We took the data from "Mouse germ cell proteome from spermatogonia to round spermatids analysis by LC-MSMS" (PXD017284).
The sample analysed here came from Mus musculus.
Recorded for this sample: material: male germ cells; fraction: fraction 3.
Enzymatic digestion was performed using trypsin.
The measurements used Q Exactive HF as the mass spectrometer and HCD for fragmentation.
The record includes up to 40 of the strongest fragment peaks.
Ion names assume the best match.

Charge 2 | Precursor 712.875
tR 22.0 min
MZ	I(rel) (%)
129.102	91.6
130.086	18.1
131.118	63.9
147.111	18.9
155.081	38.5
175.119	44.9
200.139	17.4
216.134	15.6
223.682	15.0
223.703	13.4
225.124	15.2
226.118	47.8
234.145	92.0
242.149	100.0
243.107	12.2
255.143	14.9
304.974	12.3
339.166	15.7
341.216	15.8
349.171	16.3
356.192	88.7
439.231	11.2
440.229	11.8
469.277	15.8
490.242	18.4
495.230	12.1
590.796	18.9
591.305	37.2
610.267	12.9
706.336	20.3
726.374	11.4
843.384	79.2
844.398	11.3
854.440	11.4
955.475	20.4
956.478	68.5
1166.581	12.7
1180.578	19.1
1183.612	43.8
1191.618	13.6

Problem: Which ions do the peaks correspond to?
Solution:
* 129.10 = y1-H2O
* 130.09 = y1-NH3
* 147.11 = y1
* 216.13 = y2-H2O
* 225.12 = b2-NH3
* 234.15 = y2
* 242.15 = b2
* 243.11 = int(QN)
* 339.17 = b3-NH3
* 341.22 = int(NLL)
* 349.17 = y3
* 356.19 = b3
* 469.28 = b4
* 495.23 = int(HDNK)
* 591.31 = y5
* 706.34 = y6
* 843.38 = y7
* 956.48 = y8
* 1166.58 = y10-NH3
* 1183.61 = y10
* 1191.62 = b10

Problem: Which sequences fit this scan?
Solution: LQNLLHDNKDSK (confidence 0.99)

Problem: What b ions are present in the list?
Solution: b2, b3, b4 and b10.

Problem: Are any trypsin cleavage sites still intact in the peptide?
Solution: 1 missed: after K9.